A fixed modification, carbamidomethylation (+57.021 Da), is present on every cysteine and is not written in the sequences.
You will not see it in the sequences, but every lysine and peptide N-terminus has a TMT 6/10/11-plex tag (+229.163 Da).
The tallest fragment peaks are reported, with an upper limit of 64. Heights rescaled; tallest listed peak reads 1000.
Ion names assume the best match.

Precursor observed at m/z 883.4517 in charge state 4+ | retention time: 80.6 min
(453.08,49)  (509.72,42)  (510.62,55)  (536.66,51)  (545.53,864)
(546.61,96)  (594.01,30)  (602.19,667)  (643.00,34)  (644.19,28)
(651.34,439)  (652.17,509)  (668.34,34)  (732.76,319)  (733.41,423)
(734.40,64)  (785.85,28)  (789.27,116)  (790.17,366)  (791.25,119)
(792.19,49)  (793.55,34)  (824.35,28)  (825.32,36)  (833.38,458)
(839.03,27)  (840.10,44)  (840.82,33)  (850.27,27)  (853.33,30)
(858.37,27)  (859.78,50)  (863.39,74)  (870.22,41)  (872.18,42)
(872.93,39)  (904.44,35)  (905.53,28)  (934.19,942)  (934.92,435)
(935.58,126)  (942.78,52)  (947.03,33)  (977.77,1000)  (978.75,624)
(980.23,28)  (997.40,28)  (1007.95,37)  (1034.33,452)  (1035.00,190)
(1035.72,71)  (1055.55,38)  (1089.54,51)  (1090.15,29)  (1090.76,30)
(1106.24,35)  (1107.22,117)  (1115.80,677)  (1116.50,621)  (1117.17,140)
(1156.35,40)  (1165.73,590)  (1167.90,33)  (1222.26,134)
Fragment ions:
- y15^2, 934.19
- y16^2, 977.77
- y16^3, 652.17
- y17^2, 1034.33
- y18^2, 1115.80
- b6, 904.44
- b8, 1089.54
- a3 or b8^2, 545.53
Match: IETAFLNALVYLSPNVECDLTYHNVYSR (90%)
Mods: only the fixed ones | Chemical formula: C157[13C]4H245N38[15N]O48S | Precursor mass error: +0.6 ppm | Explained intensity: 38% | Bond coverage: 6 of 27 | From protein: Ubiquitin-protein ligase E3A (UBE3A, Q05086) | Protein positions: 252-279 | Measured neutral mass: 3529.778 Da | Order taken from the database: I1-L6, N7-A8, L9-V10, P14-R28

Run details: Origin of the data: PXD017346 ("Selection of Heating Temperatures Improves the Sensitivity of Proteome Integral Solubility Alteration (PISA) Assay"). Sample origin: Homo sapiens. The sample: material: cell line lysate. Protein digestion was performed with trypsin. Data were collected with CID fragmentation on Orbitrap Fusion. Expect fragment mass errors of up to 0.5 m/z.